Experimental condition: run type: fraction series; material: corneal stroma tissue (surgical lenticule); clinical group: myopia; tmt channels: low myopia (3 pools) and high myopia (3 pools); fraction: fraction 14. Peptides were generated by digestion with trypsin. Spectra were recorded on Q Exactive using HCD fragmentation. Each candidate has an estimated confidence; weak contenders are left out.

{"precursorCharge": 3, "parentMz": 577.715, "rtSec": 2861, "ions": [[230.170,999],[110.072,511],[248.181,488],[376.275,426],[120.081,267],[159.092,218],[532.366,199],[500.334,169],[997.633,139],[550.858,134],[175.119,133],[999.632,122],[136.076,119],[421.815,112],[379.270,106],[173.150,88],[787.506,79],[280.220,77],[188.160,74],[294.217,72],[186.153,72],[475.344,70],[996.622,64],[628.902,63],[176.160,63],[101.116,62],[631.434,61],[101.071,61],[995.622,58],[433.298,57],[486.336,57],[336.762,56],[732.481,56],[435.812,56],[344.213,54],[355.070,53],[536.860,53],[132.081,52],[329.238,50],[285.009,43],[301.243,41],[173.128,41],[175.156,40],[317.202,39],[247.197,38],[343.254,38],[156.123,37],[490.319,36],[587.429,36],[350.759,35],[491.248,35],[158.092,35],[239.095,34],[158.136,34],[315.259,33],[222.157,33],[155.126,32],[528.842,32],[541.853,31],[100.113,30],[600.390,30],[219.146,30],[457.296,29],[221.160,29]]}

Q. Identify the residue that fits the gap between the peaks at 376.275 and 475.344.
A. The spacing comes out at 99.069. That corresponds to valine (V), residue mass 99.068.

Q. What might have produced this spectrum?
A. (+229.16)-K(+229.16)IGLETVGVK(+229.16)
P(correct): 99%

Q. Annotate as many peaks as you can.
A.
ion	m/z
whole tag	230.170
b(1)²⁺	294.217
b(2)²⁺	350.759
y(1)	376.275
b(3)²⁺	379.270
b(4)²⁺	435.812
y(2)	475.344
b(5)²⁺	500.334
y(3)	532.366
b(6)-H2O²⁺	541.853
b(6)²⁺	550.858
b(1)	587.429
b(7)²⁺	600.390
b(8)²⁺	628.902
y(4)	631.434
y(5)	732.481

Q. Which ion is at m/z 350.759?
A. At m/z 350.759: b(2)²⁺, corresponding to the first 2 residues (KI), charge 2+.

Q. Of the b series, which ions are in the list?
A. b1, b2, b3, b4, b5, b6, b7 and b8.